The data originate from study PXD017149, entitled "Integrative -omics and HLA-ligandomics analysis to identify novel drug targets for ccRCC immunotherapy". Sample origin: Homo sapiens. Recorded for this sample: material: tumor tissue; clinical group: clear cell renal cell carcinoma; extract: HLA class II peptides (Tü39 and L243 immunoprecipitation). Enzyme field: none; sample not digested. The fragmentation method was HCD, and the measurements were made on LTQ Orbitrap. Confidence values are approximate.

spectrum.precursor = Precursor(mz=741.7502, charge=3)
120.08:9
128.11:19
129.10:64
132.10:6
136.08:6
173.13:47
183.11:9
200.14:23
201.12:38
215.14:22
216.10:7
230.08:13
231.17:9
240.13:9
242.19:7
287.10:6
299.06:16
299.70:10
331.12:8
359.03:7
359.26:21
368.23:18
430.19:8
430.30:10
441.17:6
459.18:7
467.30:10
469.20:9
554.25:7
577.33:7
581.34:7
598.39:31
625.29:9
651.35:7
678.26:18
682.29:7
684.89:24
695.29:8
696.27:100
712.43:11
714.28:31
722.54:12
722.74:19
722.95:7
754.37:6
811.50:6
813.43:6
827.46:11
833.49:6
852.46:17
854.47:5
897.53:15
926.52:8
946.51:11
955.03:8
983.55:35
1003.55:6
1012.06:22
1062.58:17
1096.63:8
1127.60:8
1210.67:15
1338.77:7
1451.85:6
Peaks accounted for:
m/z 132.10: y1 +L
m/z 231.17: y2 +V
m/z 359.26: y3 +K
m/z 430.30: y4 +A
m/z 598.39: y6 +PA
m/z 299.70: y6++
m/z 712.43: y7 +N
m/z 827.46: y8 +D
m/z 926.52: y9 +V
m/z 983.55: y10 +G
m/z 1096.63: y11 +I
m/z 1210.67: y12 +N
m/z 1338.77: y13 +K
m/z 1451.85: y14 +L
m/z 833.49: y16++ +TI
m/z 897.53: y18++ +GA
m/z 955.03: y19++ +D
m/z 1012.06: y20++ +N
m/z 1062.58: y21++ +T
m/z 201.12: b2 +VT
m/z 430.19: b4 +ND
m/z 1127.60: b11
m/z 813.43: b16++
m/z 946.51: y19-NH3++
m/z 1003.55: y20-NH3++
m/z 183.11: b2-H2O
m/z 469.20: b5-H2O
m/z 754.37: b8-H2O
m/z 173.13: a2
m/z 200.14: internal AK
m/z 215.14: internal TI
m/z 216.10: internal TN
m/z 230.08: internal ND
m/z 240.13: internal PAA
m/z 242.19: internal LK
m/z 287.10: internal NDG
m/z 331.12: internal TND
m/z 368.23: internal PAAK
m/z 467.30: internal PAAKV
Hits: {"VTNDGATILKNIGVDNPAAKVL": "99%"}
Chemical formula: C97H167N27O32
Calculated monoisotopic mass: 2222.2270 Da
Precursor mass error: +0.8 ppm
Explained intensity: 55%
Cleavages seen: 18 of 21
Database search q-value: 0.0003
Observed mass: 2222.229 Da
Stretches of unproven order: G5-A6, T7-I8, P17-A18